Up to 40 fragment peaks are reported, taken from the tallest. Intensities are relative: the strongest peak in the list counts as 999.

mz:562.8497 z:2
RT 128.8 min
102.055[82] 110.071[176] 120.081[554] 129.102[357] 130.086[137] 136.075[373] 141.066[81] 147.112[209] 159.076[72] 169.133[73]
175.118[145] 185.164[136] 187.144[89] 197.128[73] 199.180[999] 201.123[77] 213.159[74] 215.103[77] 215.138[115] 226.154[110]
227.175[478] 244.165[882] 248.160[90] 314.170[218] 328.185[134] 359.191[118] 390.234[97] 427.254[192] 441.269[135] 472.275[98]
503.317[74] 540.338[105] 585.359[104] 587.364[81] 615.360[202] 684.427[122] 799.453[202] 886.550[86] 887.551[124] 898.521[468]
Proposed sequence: unassigned
Measured neutral mass: 1123.685 Da

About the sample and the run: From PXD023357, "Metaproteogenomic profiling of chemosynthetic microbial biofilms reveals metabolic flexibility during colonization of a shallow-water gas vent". Recorded for this sample: organism: microbial mat metagenome (Epsilon- and Gammaproteobacteria); material: filamentous microbial biofilm; setting: shallow-water marine gas vent, about 3 m depth; extract: total protein, Laemmli buffer and urea, in-gel trypsin digest; method: label-free nanoLC-MS/MS, C18, Q Exactive HF, data-dependent acquisition. Digestion enzyme: trypsin.